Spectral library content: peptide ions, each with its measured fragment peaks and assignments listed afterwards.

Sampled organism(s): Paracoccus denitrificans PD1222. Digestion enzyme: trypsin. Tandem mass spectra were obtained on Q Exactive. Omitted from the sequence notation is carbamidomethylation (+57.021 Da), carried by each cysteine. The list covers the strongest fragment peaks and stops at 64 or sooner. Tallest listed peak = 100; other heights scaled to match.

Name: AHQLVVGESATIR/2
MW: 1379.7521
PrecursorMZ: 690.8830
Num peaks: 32
110.072 18 immonium H
129.103 11
136.077 5
136.087 4
166.061 13
166.087 4
171.149 25 internal VV-CO
175.119 20 y1
181.109 18 a2
192.077 15
199.144 32 internal VV
209.103 100 b2
266.125 6 internal HQ
319.152 4 b3-H2O
320.135 5 b3-NH3
337.162 57 b3
399.149 5
450.246 26 b4
503.297 39
531.206 14
547.322 5 y5
549.317 21 b5
602.229 4
605.330 5
648.387 6 b6
733.382 45 y7
832.458 40 y8
931.521 33 y9
1044.608 43 y10
1084.531 11
1155.648 7 y11-NH3
1172.660 42 y11
Confidence: confident, 99%

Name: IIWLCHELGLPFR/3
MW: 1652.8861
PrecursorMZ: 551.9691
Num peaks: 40
120.081 19 immonium F
127.050 6
129.103 4
130.066 6
131.118 4
136.076 8
137.054 4
141.103 5
147.113 4
157.134 5
159.092 26 immonium W
171.114 4 internal LG
173.056 15
175.120 35 y1
199.181 89 a2
200.141 4
201.124 22
227.176 21 b2
229.119 6
255.151 6
272.176 26 internal IW-CO
281.070 5
288.083 50
298.098 6 internal CH
300.171 20 internal IW
343.766 4
373.173 9
401.169 9
402.213 6 y3-NH3
405.229 7
419.241 23 y3
484.771 16 y8 2+
518.310 17
540.220 5
589.349 100 y5
702.432 75 y6
710.332 5
831.470 25 y7
968.536 21 y8
1128.563 24 y9
Confidence: confident, 99%

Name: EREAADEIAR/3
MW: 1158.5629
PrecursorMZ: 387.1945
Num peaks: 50
84.045 24 immonium E-H2O
84.082 10
86.097 68 immonium L/I
88.040 25 immonium D
102.056 34 a1
110.072 3
115.088 4
129.103 10
130.051 4
130.065 4
157.134 3
158.092 9 y1-NH3
159.077 3 internal AD-CO
159.092 3
159.113 10
167.055 4
175.119 46 y1
180.124 4 y3 2+
187.071 5 internal AD
205.060 12
217.082 11 internal DE-CO
225.044 10
227.040 16
229.130 14 y2-NH3
240.096 3
241.092 12
245.077 15 internal DE
246.131 4
246.156 100 y2
254.630 4
265.141 4
269.124 4 b2-NH3
297.101 10
315.113 3
355.070 20
359.240 57 y3
415.194 20 b3
458.234 11 a4
468.220 19 b4-H2O
470.272 18 y4-H2O
486.232 36 b4
488.287 32 y4
489.284 4
529.272 4 a5
539.256 14 b5-H2O
557.266 21 b5
603.310 29 y5
654.284 10 b6-H2O
672.295 34 b6
801.335 10 b7
Confidence: confident, 99%